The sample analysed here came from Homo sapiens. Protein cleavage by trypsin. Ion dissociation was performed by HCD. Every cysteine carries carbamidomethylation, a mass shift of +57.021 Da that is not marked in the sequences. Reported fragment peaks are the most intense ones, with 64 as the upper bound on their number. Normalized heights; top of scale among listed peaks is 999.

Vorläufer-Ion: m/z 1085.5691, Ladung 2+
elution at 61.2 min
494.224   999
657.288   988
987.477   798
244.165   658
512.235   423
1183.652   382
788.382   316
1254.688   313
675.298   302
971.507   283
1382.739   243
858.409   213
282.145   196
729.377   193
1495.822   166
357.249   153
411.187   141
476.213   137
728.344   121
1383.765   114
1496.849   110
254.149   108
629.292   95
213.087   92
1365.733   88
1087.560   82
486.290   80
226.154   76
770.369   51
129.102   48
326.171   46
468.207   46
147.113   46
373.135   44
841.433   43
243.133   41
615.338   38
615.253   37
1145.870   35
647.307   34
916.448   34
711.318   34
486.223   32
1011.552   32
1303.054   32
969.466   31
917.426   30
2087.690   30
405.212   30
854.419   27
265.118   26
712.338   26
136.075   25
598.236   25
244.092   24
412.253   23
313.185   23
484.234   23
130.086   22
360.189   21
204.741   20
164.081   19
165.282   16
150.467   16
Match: [Gln->pyro-Glu]-QGLETYLQAVILENEELPK
ID confidence: 99%
Modified residues: cyclisation to pyroglutamate on the N-terminus
Molecular formula: C98H156N22O33
Calculated monoisotopic mass: 2169.1205 Da
Matched intensity: 83%
Bond coverage: 14 of 18
Organism: Homo sapiens
Neutral mass: 2169.124 Da
Order not shown by the fragments: Q1-L3, V10-I11, L12-E13
Assigned peaks: 147.113 [y1], 244.165 [y2], 357.249 [y3], 486.290 [y4], 615.338 [y5], 729.377 [y6], 971.507 [y8], 1183.652 [y10], 1254.688 [y11], 1382.739 [y12], 1495.822 [y13], 282.145 [b3], 411.187 [b4], 512.235 [b5], 675.298 [b6], 788.382 [b7], 916.448 [b8], 987.477 [b9], 129.102 [y1-18], 130.086 [y1-17], 226.154 [y2-18], 1365.733 [y12-17], 265.118 [b3-17], 494.224 [b5-18], 657.288 [b6-18], 770.369 [b7-18], 969.466 [b9-18], 254.149 [a3], 647.307 [a6], 243.133 [int(LE)], 244.092 [int(EN)], 313.185 [int(LQA)], 373.135 [int(ENE)], 405.212 [int(YLQ)], 412.253 [int(LQAV)], 136.075 [immonium Y]